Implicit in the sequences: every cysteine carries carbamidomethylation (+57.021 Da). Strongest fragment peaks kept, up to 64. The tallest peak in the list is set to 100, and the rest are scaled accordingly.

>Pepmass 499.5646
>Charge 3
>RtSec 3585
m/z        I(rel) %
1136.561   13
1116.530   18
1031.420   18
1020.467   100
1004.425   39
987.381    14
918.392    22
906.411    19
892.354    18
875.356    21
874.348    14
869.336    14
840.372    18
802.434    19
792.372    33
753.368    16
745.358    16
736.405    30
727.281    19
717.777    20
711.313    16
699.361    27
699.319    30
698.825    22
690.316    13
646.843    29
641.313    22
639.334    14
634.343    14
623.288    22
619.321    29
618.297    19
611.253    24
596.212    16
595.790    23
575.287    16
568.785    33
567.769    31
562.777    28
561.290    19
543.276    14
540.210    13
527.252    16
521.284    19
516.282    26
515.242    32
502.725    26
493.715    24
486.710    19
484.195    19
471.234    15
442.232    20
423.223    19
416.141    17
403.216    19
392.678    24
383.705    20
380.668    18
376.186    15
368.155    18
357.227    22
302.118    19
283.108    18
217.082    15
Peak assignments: 423.22 y(3) +EFK, 792.37 y(6) +MTH, 906.41 y(7) +N, 1020.47 y(8) +N, 217.08 b(2) +TD, 1116.53 y(9)-NH3
Possible sequences: {"TDFINNMTHEFK": "90%"}
Chemical formula: C66H97N17O21S
Monoisotopic mass: 1495.6766 Da
Intensity explained: 15%
Cleavages seen: 5 of 11
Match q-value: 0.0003
Observed mass: 1495.672 Da
Order not fixed by the main ion series: T1-D2, F3-I4, M7-H9, E10-K12

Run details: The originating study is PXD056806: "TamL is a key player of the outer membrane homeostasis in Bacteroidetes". Source species: Flavobacterium johnsoniae. The sample: medium: CYE medium. For digestion, trypsin was used. Analysis was carried out on timsTOF Pro.